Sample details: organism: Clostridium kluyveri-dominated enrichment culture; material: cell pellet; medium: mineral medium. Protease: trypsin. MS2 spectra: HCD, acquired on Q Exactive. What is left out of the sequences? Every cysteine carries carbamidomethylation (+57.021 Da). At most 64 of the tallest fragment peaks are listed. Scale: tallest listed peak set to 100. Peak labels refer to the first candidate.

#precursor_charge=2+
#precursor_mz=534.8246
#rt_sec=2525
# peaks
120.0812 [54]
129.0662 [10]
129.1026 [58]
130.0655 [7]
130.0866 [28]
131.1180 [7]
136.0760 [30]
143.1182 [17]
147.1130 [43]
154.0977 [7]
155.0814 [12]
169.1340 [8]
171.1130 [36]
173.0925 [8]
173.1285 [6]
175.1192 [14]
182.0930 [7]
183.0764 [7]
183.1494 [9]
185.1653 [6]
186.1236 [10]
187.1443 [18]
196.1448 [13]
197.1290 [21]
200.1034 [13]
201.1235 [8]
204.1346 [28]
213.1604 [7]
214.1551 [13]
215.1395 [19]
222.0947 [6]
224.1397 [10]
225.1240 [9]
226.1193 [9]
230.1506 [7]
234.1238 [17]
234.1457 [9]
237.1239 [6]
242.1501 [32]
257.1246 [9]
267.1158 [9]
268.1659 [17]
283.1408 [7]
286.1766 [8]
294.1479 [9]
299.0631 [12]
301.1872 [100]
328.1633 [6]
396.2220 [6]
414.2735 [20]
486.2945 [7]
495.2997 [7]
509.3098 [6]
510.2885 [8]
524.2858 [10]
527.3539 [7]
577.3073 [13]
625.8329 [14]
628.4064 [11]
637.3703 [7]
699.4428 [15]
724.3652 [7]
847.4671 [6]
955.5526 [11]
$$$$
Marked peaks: y3 at 301.1872; y1-H2O at 129.1026; y1 at 147.1130; b2 at 171.1130; b3 at 242.1501; y2 at 204.1346; y1-NH3 at 130.0866; internal-TI-H2O at 197.1290; y4 at 414.2735; internal-TI at 215.1395; internal-TI-CO at 187.1443; a2 at 143.1182; internal-LPG at 268.1659; y7 at 699.4428; internal-AQ at 200.1034; a3 at 214.1551; internal-PG at 155.0814; y6 at 628.4064; y10 at 955.5526; y2-H2O at 186.1236; b3-H2O at 224.1397; b6-H2O at 524.2858; internal-GA at 129.0662; internal-GAQ at 257.1246; internal-AT at 173.0925; internal-ATI at 286.1766; b7-H2O at 637.3703; y5 at 527.3539; internal-GAQA at 328.1633
ID: IGAQATILPGK (confident)
Modifications: none; Precursor error: +0.7 ppm; Intensity explained: 62%; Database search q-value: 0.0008; Observed mass: 1067.635 Da